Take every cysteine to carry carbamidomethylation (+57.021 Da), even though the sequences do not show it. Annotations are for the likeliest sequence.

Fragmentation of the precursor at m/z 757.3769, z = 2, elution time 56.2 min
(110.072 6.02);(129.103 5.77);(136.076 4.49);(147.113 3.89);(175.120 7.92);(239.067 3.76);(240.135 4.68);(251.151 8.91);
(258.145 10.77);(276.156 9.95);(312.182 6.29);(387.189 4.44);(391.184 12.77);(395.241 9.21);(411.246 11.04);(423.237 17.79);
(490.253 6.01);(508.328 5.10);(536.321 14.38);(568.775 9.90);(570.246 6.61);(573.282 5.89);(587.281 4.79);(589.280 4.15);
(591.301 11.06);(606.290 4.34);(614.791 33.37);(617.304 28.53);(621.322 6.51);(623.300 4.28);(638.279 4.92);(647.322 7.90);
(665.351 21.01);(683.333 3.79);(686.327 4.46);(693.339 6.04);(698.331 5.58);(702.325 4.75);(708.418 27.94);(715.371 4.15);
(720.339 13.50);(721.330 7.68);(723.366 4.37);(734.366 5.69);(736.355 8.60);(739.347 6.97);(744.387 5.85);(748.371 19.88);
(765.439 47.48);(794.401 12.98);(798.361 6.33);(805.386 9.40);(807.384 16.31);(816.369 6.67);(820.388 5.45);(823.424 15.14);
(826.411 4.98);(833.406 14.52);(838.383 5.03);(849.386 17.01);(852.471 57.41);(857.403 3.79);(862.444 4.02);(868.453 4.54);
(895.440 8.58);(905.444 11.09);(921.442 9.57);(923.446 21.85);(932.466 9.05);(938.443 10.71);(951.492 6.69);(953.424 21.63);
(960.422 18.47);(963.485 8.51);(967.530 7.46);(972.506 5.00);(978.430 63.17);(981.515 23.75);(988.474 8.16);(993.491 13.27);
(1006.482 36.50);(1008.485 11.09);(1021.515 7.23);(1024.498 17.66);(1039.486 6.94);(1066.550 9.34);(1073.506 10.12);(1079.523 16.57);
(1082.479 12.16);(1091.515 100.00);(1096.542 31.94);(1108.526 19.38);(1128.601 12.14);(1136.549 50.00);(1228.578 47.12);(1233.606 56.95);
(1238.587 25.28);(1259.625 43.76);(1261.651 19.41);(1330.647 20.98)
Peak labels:
y1 +K: 147.113
y2 +E: 276.156
y3 +D: 391.184
y4 +V: 490.253
y5 +T: 591.301
y6 +E: 720.339
y7 +E: 849.386
y8 +E: 978.430
y9 +L: 1091.515
y10 +H: 1228.578
y10 2+: 614.791
b4: 423.237
b5 +L: 536.321
b7 +EE: 794.401
b8 +E: 923.446
b9 +T: 1024.498
b11 +VD: 1238.587
y1-H2O: 129.103
y2-H2O: 258.145
y8-H2O: 960.422
y9-H2O: 1073.506
y12-NH3 2+: 698.331
b8-H2O: 905.444
b9-H2O: 1006.482
a4: 395.241
a5: 508.328
precursor-H2O 2+: 748.371
imm H: 110.072
Sequence: TALHLEEETVDEK, 0.99
Modifications: none | Molecular formula: C64H104N16O26 | Monoisotopic mass: 1512.7308 Da | Explained intensity: 39% | Bonds covered: 10 of 12 | Source protein: Transmembrane protein (BN1205_039300, B6KPA4) | Protein positions: 295-307 | Protein's organism: Toxoplasma gondii | Precursor neutral mass: 1512.739 Da | Residues the ladder does not order: T1-L3

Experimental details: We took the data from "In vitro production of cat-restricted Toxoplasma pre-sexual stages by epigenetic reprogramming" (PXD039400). Organisms in this study: Homo sapiens and Toxoplasma gondii RH. Sample conditions: strain: RH AP2XII-1 mAID / AP2XI-2 mAID; material: infected human foreskin fibroblast cells; genotype: AP2XII-1 and AP2XI-2 conditional double knockdown (auxin-inducible degron); treatment: indole-3-acetic acid (AP2 depletion); time: 48 h; medium: DMEM with 10% fetal bovine serum. Proteolysis: trypsin. Tandem mass spectra were obtained on Q Exactive HF.